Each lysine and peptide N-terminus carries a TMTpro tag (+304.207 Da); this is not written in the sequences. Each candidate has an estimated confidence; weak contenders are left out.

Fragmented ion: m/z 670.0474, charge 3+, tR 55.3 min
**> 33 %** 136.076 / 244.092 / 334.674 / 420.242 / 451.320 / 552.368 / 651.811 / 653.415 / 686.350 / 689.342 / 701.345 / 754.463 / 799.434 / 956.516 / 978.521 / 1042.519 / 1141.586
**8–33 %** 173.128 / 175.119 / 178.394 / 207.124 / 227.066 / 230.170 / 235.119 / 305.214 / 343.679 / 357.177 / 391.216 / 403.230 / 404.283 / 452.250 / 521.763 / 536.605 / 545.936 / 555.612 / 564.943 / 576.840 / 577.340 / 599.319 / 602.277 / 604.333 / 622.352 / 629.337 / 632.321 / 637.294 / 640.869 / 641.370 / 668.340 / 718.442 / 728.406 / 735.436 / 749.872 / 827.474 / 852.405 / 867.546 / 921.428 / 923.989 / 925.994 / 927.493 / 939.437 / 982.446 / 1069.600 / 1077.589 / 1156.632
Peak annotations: 305.214 cleaved tag; 357.177 internal LQD; 451.320 y1; 452.250 b1; 552.368 y2; 599.319 b2; 622.352 b3-CH4SO; 653.415 y3; 668.340 b3-H2O; 686.350 b3; 735.436 b4-CH4SO; 754.463 y4; 799.434 b4; 867.546 y5; 927.493 b5; 978.521 b6-CH4SO; 1042.519 b6; 1077.589 b7-CH4SO; 1141.586 b7
First choice: M[Oxidation]FSLQDVITTTK (prob. 99%)
PTMs: oxidation on M1
Calculated monoisotopic mass: 2007.1208 Da
Precursor mass error: -0.2 ppm
Intensity explained: 43%
Backbone bonds with an ion: 11 of 11
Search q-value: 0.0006
Taxon: Saccharomyces cerevisiae
Precursor neutral mass: 2007.120 Da
Residues whose order the peaks leave open: none

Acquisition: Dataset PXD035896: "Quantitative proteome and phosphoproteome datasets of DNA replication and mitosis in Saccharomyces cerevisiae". The sample was obtained from Saccharomyces cerevisiae. Experimental condition: strain: W303; material: cells; genotype: wild type; medium: YEPD (yeast extract, peptone, glucose); method: TMT isobaric labelling. Peptides were generated by digestion with trypsin. The data were collected using HCD fragmentation.